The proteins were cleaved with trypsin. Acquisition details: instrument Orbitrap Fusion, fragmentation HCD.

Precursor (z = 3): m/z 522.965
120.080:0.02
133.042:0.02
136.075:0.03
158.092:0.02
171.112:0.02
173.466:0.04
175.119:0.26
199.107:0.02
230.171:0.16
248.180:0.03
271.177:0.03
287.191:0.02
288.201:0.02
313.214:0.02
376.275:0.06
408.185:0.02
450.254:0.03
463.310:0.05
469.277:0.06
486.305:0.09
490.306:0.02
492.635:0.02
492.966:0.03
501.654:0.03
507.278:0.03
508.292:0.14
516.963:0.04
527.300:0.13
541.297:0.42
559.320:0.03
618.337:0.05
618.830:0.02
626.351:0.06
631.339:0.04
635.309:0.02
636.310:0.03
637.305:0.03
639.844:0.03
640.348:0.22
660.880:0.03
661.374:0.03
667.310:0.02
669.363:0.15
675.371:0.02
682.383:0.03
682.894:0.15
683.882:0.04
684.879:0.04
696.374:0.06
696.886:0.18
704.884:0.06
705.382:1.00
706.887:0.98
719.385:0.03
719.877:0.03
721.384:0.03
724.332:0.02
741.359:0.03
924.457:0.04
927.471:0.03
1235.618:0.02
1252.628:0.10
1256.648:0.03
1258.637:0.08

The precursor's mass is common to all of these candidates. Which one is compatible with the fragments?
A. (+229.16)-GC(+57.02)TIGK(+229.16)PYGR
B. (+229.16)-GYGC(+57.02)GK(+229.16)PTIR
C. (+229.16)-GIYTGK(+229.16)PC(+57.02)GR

B
b and y ion matches: 3 for A, 12 for B and 3 for C.

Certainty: 99%
Matched peaks: 175.119 y1; 288.201 y2; 486.305 y4; 559.320 y8²⁺; 287.191 b1; 450.254 b2; 507.278 b3; 667.310 b4; 724.332 b5; 541.297 b6²⁺; 640.348 b8²⁺; 696.886 b9²⁺; 158.092 y1-NH3; 271.177 y2-NH3; 469.277 y4-NH3; 631.339 b8-H2O²⁺; 516.963 p-H2O³⁺; 133.042 C(cam) immonium; 136.075 Y immonium; 230.171 intact tag